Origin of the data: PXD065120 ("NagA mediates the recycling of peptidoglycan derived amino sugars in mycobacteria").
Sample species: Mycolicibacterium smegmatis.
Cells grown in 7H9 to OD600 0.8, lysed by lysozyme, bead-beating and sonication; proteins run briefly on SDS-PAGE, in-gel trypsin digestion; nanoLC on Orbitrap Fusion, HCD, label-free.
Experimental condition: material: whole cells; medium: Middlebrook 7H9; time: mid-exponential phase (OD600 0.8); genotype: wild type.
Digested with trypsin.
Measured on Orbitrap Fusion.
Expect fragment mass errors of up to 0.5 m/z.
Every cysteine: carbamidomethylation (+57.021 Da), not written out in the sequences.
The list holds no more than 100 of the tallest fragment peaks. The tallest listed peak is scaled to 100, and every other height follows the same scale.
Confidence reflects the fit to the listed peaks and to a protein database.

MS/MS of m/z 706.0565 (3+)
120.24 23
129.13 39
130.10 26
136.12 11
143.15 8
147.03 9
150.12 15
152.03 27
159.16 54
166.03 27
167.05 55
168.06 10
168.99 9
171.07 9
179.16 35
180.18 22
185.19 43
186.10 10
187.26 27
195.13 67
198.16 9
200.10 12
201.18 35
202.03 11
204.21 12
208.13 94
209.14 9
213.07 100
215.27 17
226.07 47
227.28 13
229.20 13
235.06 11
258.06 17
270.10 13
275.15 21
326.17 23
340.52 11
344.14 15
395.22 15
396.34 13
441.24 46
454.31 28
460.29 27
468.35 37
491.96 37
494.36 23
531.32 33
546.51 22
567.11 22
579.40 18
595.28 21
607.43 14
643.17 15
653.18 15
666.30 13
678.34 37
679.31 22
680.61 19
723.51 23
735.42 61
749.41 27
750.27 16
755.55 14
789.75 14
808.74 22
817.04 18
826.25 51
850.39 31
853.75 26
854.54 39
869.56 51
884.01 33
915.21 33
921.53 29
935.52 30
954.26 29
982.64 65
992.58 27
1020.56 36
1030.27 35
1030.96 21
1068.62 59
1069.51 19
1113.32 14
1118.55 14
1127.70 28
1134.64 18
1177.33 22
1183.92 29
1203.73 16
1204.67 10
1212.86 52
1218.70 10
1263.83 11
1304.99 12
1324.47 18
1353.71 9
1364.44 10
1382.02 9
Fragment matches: y(1)-H2O (129.13), b(2) (143.15), y(1) (147.03), immonium W (159.16), y(2) (204.21), y(3) (275.15), b(9) 2+ (468.35), y(10) 2+ (491.96), b(6) (579.40), b(12)-H2O 2+ (607.43), b(7) (678.34), b(8) (749.41), b(8) isotope (750.27), b(16) 2+ (808.74), b(18) 2+ (921.53), b(9) (935.52), y(10) (982.64), b(11) (1134.64)
Best match: AAIDHAVAWAQPGDIVLIAGK - firm, 99%
Formula: C97H154N26O27; Explained intensity: 19%; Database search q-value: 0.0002; Protein: UDP-N-acetylmuramoyl-L-alanyl-D-glutamate--2,6-diaminopimelate ligase (murE, A0R021); Species: Mycolicibacterium smegmatis; Measured neutral mass: 2115.148 Da; Order not shown by the fragments: I3-A6, A10-Q11, P12-V16